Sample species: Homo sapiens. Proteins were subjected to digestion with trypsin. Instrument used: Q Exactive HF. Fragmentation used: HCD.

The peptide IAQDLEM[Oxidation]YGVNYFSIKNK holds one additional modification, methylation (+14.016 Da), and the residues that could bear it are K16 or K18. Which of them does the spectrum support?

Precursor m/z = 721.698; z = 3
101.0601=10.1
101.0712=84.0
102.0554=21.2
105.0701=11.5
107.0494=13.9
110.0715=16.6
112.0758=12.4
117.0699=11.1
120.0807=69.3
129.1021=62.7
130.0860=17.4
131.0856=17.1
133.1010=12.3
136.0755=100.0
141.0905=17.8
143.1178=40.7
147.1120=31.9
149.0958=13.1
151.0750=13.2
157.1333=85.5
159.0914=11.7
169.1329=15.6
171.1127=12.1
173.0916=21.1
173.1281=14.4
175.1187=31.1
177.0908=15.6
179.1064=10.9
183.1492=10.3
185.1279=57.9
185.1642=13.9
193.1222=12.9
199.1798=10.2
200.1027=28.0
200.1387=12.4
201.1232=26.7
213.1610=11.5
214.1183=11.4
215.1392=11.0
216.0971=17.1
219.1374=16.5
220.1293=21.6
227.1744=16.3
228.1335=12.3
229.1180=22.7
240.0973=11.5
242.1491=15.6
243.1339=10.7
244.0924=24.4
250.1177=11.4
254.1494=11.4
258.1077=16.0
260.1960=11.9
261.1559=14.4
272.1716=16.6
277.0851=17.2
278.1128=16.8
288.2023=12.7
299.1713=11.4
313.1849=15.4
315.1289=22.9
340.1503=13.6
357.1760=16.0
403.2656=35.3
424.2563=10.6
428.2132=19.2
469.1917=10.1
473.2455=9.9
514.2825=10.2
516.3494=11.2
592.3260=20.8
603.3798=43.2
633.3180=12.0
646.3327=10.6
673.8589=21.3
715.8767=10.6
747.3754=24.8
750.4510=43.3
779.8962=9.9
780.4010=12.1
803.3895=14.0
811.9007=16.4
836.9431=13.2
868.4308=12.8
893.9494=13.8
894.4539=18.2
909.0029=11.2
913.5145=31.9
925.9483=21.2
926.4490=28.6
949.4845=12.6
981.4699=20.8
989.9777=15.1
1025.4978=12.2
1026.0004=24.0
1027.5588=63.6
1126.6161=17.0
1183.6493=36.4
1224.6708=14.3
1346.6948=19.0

The fragment evidence, y1 at 147.1120 and y2 at 261.1559, agrees with K16 but not with K18. The modification resides on K16; written in full, IAQDLEM[Oxidation]YGVNYFSIK[Methyl]NK.

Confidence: 90%
Peak annotations:
immonium Q	101.0712
immonium E	102.0554
immonium F	120.0807
y1-H2O	129.1021
y1-NH3	130.0860
immonium Y	136.0755
y1	147.1120
a2	157.1333
int(SI-CO)	173.1281
b2	185.1279
int(AQ)	200.1027
int(SI)	201.1232
int(VN)	214.1183
int(LE-CO)	215.1392
int(QD-CO)	216.0971
int(DL)	229.1180
int(LE)	243.1339
int(QD)	244.0924
int(NY-CO)	250.1177
y2	261.1559
int(EM[Oxidation])	277.0851
int(NY)	278.1128
b3	313.1849
int(AQD)	315.1289
int(QDL)	357.1760
y3	403.2656
b4	428.2132
y8++	514.2825
y4	516.3494
y10++	592.3260
y5	603.3798
y11++	673.8589
y12++	747.3754
y6	750.4510
y13-CH4SO++	779.8962
y13-CH4SO++ iso1	780.4010
y13-NH3++	803.3895
y13++	811.9007
y14++	868.4308
y15-CH4SO++	893.9494
y15-CH4SO++ iso1	894.4539
y7	913.5145
y15++	925.9483
y15++ iso1	926.4490
y16-NH3++	981.4699
y16++	989.9777
y17++	1025.4978
y17++ iso1	1026.0004
y8	1027.5588
y9	1126.6161
y10	1183.6493
y11	1346.6948